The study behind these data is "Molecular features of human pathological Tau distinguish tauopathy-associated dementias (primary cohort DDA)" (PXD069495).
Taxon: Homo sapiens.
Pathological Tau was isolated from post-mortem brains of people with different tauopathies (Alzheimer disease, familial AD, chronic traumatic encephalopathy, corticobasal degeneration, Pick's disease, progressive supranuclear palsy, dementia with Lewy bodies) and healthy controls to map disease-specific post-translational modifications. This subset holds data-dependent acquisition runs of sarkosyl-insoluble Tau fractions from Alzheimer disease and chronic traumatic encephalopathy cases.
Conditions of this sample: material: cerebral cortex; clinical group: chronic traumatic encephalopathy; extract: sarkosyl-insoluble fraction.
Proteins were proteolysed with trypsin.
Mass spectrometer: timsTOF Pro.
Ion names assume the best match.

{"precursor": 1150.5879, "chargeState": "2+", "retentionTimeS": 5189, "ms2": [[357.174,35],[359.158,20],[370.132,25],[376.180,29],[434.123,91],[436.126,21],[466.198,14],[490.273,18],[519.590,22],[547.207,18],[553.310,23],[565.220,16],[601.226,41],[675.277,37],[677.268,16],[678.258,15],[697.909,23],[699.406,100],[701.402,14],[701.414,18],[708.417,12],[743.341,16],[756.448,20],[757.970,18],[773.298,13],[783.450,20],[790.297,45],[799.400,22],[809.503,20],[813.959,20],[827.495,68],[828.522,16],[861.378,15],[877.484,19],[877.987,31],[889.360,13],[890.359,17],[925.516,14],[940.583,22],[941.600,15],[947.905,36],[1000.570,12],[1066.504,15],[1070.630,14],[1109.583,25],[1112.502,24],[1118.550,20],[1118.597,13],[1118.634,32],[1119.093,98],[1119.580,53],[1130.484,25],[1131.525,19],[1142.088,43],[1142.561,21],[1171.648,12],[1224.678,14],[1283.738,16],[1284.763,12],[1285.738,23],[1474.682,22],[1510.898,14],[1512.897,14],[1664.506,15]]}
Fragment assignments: y3 +NDK = 376.18, y6 +PLL = 699.41, y7 +K = 827.50, y8 +I = 940.58, y11 +LTE = 1283.74, y13 +VQ = 1510.90, y15^2 +QD = 877.48, b3 +[Acetyl]-M[Oxidation]DE = 434.12, b4 +L = 547.21, b5 +Q = 675.28, b6 +D = 790.30, b7 +V = 889.36, b9 +QL = 1130.48, y3-NH3 = 359.16, y7-H2O = 809.50, y12-NH3^2 = 697.91, y16-NH3^2 = 925.52, b9-CH4SO = 1066.50, b9-H2O = 1112.50, prec-NH3^2 = 1142.09, internal LQD = 357.17, y15^2 iso1 = 877.99
Match: [Acetyl]-M[Oxidation]DELQDVQLTEIKPLLNDK - secure, 99%
Modifications: acetylation on the N-terminus and oxidation on M1 | Molecular formula: C99H166N24O36S | Explained intensity: 44% | Backbone bonds with an ion: 11 of 18 | Protein: Protein NDRG3 (NDRG3, Q9UGV2) | Location: 1-19 | Taxon: Homo sapiens | Order taken from the database: M1-E3, T10-E11, P14-L16, N17-K19